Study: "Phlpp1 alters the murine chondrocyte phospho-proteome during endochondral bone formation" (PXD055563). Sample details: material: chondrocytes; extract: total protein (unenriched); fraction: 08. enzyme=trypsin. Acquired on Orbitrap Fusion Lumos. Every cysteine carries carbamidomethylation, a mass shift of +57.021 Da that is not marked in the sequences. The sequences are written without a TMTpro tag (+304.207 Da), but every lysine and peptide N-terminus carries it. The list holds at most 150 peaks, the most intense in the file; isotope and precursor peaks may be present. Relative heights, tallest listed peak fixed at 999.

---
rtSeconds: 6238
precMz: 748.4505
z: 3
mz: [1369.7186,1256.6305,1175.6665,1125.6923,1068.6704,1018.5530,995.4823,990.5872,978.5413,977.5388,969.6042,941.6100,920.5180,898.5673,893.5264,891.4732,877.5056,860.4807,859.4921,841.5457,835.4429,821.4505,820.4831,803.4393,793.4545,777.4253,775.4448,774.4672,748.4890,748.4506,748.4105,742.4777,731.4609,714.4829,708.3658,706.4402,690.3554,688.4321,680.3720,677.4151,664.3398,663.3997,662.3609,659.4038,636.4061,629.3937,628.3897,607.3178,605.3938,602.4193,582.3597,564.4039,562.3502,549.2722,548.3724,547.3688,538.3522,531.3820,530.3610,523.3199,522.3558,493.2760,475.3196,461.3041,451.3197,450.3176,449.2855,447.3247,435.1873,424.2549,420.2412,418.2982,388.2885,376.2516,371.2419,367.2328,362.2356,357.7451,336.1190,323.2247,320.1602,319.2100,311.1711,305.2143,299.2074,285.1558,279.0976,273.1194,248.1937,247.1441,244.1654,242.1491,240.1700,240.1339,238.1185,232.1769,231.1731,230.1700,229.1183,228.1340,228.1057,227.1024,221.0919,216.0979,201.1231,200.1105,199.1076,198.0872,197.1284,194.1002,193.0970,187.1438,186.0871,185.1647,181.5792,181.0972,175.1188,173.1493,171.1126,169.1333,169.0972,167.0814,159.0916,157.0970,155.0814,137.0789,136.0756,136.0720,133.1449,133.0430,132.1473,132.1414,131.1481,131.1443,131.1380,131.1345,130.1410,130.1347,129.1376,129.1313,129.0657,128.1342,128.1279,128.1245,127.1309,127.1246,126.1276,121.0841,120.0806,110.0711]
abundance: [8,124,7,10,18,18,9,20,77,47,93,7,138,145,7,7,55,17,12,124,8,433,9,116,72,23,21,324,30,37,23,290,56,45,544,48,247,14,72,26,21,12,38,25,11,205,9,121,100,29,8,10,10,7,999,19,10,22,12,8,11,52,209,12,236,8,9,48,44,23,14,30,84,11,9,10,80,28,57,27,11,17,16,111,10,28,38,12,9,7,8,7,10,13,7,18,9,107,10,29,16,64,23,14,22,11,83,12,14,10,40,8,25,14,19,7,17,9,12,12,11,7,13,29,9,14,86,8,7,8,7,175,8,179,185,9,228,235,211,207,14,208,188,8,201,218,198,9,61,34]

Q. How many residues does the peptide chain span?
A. 18 amino acid residues.

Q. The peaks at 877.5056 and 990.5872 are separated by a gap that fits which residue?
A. The separation is 113.0816, consistent with leucine or isoleucine (L/I) at residue mass 113.0841.

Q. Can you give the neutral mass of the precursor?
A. Subtract 1.00728 from the m/z and multiply the result by 3: 2242.330 Da.

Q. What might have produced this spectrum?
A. {"GIPGIVGAVGQIGNTGPK": "almost certain, 99%"}

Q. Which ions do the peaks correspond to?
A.
y1	451.3197
y2	548.3724
y3	605.3938
y4	706.4402
y5	820.4831
y6	877.5056
y7	990.5872
y9	1175.6665
b1	362.2356
b2	475.3196
b4	629.3937
b5	742.4777
b6	841.5457
b7	898.5673
b8	969.6042
b9	1068.6704
b10	1125.6923
y2-H2O	530.3610
y4-H2O	688.4321
y6-H2O	859.4921
y6-NH3	860.4807
a2	447.3247
a5	714.4829
a8	941.6100
p^3	748.4506
VGA internal	228.1340
GNT internal	273.1194
VGQ internal	285.1558
PGIV internal	367.2328
PGIVG internal	424.2549
cleaved tag	305.2143
reporter ion	126.1276
reporter ion	127.1246
reporter ion	127.1309
reporter ion	128.1245
reporter ion	128.1279
reporter ion	128.1342
reporter ion	129.1313
reporter ion	129.1376
reporter ion	130.1347
reporter ion	130.1410
reporter ion	131.1345
reporter ion	131.1380
reporter ion	131.1443
reporter ion	131.1481
reporter ion	132.1414
reporter ion	132.1473
reporter ion	133.1449
Likely also present: GMNTLVGYDLVPEPK, 3+, precursor 747.75. Ions: b2 493.2760, b3 607.3178, y3 677.4151, b4 708.3658, y4 774.4672, b5 821.4505, b6 920.5180, b7 977.5388